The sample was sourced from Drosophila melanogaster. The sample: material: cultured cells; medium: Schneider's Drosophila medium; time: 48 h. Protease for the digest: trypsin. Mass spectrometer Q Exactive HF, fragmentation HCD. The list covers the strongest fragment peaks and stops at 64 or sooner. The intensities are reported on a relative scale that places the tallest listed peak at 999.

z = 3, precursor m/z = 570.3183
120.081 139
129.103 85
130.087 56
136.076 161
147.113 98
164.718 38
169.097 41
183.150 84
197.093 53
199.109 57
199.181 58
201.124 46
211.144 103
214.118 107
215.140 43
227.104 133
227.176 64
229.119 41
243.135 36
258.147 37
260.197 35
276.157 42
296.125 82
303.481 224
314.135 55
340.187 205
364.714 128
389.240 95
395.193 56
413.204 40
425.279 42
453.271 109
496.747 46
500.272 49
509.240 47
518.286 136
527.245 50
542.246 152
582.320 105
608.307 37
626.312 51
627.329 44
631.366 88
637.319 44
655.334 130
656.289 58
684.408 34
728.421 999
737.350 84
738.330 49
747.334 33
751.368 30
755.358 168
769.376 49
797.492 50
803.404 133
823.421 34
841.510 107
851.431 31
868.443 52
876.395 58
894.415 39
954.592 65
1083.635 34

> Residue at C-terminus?
Residue: lysine (K).

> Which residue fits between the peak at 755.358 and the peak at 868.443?
The match is leucine or isoleucine (L/I): gap 113.085, residue mass 113.084.

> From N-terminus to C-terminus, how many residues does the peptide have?
Residue count: 15.

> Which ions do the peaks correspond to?
147.11 is y1 +K, 276.16 is y2 +E, 389.24 is y3 +I, 518.29 is y4 +E, 631.37 is y5 +L, 728.42 is y6 +P, 364.71 is y6(2+), 841.51 is y7 +L, 954.59 is y8 +L, 1083.64 is y9 +E, 214.12 is b2 +VN, 527.25 is b5 +PES, 626.31 is b6 +V, 755.36 is b7 +E, 868.44 is b8 +L, 129.10 is y1-H2O, 130.09 is y1-NH3, 258.15 is y2-H2O, 500.27 is y4-H2O, 197.09 is b2-NH3, 509.24 is b5-H2O, 608.31 is b6-H2O, 737.35 is b7-H2O, 738.33 is b7-NH3, 183.15 is int(LP-CO), 199.11 is int(PE-CO), 199.18 is int(LL-CO), 201.12 is int(VE-CO), 211.14 is int(LP), 215.14 is int(EL-CO), 227.10 is int(PE), 227.18 is int(LL), 229.12 is int(VE), 243.14 is int(EL), 296.13 is int(PES-H2O), 314.14 is int(PES), 340.19 is int(PLE), 413.20 is int(PESV), 453.27 is int(ELLP), 542.25 is int(PESVE), 655.33 is int(PESVEL)

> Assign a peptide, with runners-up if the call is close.
VNPESVELLPLEIEK
Conf.: 99%